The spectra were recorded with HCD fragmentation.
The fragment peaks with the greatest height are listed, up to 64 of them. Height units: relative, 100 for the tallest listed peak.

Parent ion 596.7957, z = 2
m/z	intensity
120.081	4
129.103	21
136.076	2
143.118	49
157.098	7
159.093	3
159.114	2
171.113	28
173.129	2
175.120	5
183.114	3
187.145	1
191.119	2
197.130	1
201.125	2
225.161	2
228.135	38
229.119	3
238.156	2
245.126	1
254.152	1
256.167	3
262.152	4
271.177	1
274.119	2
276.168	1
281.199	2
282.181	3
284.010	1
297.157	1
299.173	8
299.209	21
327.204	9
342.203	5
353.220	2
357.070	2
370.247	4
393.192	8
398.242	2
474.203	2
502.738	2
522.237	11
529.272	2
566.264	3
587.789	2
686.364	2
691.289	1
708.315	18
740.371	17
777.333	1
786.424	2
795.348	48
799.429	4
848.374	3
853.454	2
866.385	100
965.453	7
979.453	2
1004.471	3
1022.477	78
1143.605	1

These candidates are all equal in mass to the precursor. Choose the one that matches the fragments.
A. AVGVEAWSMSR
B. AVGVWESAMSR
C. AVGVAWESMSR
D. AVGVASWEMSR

Answer: D, AVGVASWEMSR. The counts of b and y ions that match are 9 for A, 9 for B, 11 for C and 13 for D.

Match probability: 0.99
Peak labels:
int(VG-CO): 129.103
a2: 143.118
int(VG): 157.098
immonium W: 159.093
b2: 171.113
y1: 175.120
b3: 228.135
y2-NH3: 245.126
int(VGV): 256.167
y2: 262.152
int(SW): 274.119
a4: 299.209
b4: 327.204
a5: 370.247
y3: 393.192
b5: 398.242
int(ASWE): 474.203
y9-H2O++: 502.738
y4: 522.237
precursor-H2O++: 587.789
y5-NH3: 691.289
y5: 708.315
y6-H2O: 777.333
y6: 795.348
y7-H2O: 848.374
y7: 866.385
y8: 965.453
y9-H2O: 1004.471
y9: 1022.477